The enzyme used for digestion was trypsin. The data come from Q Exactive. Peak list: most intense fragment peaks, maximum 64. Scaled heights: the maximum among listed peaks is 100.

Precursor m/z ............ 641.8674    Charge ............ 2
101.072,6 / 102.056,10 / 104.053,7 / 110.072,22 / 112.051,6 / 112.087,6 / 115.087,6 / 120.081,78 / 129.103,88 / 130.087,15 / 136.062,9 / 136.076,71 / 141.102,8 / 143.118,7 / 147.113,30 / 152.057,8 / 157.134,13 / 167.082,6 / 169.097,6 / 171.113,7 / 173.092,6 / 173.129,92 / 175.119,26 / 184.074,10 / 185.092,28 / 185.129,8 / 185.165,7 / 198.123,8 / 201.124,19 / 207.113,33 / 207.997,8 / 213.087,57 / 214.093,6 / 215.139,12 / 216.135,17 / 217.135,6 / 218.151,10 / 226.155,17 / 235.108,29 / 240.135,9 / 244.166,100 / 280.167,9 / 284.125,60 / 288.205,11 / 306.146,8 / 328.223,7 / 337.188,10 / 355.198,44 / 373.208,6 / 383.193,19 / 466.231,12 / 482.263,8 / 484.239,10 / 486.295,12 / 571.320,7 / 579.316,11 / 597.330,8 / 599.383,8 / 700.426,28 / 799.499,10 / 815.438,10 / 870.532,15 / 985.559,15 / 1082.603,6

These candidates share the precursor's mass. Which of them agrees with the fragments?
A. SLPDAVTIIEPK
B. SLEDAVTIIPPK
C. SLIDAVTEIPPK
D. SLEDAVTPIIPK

The answer is A.

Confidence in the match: 99%
Marked peaks: 102.056 is immonium E; 129.103 is y1-H2O; 130.087 is y1-NH3; 147.113 is y1; 173.129 is a2; 201.124 is b2; 226.155 is y2-H2O; 244.166 is y2; 280.167 is b3-H2O; 284.125 is int PDA; 328.223 is int TII; 355.198 is y3-H2O; 373.208 is y3; 383.193 is int PDAV; 466.231 is b5-H2O; 484.239 is b5; 486.295 is y4; 597.330 is int PDAVTI; 599.383 is y5; 700.426 is y6; 799.499 is y7; 870.532 is y8; 985.559 is y9; 1082.603 is y10